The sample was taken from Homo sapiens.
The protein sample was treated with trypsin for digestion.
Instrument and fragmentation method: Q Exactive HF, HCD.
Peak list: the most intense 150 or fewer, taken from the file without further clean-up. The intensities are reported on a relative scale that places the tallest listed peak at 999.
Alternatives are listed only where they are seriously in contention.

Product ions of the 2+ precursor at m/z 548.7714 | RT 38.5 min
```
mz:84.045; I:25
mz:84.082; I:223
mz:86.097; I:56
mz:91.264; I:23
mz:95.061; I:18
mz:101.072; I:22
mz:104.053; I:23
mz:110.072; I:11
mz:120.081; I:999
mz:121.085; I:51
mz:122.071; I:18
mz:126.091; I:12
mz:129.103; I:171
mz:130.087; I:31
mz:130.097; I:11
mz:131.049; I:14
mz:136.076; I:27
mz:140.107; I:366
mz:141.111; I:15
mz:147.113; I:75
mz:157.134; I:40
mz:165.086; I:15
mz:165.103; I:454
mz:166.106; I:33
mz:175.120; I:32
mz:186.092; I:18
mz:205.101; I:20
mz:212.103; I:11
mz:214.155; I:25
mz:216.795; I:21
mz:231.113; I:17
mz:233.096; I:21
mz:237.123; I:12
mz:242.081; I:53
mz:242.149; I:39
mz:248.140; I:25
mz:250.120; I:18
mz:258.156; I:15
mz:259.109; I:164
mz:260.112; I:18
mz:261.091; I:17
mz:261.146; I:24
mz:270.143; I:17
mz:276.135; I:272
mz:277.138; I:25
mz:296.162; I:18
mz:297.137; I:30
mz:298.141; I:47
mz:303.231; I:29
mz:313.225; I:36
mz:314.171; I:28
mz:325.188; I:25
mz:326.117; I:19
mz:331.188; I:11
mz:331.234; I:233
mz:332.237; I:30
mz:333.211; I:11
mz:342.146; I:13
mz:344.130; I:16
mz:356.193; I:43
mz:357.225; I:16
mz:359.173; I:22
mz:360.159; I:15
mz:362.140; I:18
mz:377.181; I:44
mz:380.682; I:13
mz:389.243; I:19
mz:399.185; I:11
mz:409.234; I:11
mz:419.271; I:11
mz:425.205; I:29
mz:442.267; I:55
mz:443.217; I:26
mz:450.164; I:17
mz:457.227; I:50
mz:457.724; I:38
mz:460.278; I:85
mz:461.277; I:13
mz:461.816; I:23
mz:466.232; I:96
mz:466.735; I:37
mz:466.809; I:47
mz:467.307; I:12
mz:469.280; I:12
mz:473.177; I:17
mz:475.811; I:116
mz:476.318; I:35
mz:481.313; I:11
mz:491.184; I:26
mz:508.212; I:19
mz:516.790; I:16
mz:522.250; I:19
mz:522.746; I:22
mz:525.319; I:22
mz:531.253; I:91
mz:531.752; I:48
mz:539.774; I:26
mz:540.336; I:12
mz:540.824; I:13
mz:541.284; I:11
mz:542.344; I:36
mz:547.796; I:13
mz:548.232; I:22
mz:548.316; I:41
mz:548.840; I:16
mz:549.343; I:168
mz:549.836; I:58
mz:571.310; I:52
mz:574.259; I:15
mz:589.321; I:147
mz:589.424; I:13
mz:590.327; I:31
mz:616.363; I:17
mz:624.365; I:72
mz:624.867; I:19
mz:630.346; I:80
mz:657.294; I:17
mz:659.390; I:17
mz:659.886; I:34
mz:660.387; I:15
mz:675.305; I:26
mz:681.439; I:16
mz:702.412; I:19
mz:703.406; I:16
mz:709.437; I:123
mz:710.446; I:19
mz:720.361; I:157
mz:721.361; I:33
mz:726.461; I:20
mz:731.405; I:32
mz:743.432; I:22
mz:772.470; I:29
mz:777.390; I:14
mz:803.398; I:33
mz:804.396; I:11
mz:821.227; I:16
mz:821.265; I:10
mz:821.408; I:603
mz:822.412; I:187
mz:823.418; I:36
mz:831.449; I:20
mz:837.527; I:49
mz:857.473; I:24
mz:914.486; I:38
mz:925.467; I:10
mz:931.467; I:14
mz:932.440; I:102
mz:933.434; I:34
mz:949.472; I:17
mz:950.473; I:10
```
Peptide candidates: {"FQTMEEK(+56.03)K": 0.90}
Modified residues: propionylation on K7; Elemental formula: C48H77N11O16S; Precursor error: +1.1 ppm; From protein: Large ribosomal subunit protein uL3 (RPL3, P39023); Residues: 379-386; Organism: Homo sapiens
Assignments: 84.045 imm E-H2O, 84.082 imm K-NH3, 101.072 imm Q, 104.053 imm M, 120.081 imm F, 121.085 imm F+i, 129.103 y1-H2O, 130.087 y1-NH3, 147.113 y1, 205.101 int TM-CO, 233.096 int TM, 248.140 a2, 259.109 b2-NH3, 260.112 b2-NH3+i, 261.091 int ME, 276.135 b2, 277.138 b2+i, 296.162 int EK(+56.03)-H2O, 313.225 y2-H2O, 314.171 int EK(+56.03), 331.234 y2, 332.237 y2+i, 344.130 int TME-H2O, 359.173 b3-H2O, 360.159 b3-NH3, 362.140 int TME, 377.181 b3, 425.205 int EEK(+56.03)-H2O, 442.267 y3-H2O, 443.217 int EEK(+56.03), 460.278 y3, 461.277 y3+i, 466.232 y7-H2O^2, 466.735 y7-H2O^2+i, 491.184 int TMEE, 571.310 y4-H2O, 574.259 int MEEK(+56.03), 589.321 y4, 590.327 y4+i, 720.361 y5, 721.361 y5+i, 803.398 y6-H2O, 804.396 y6-H2O+i, 821.408 y6, 822.412 y6+i, 823.418 y6+2i, 932.440 y7-NH3, 949.472 y7, 950.473 y7+i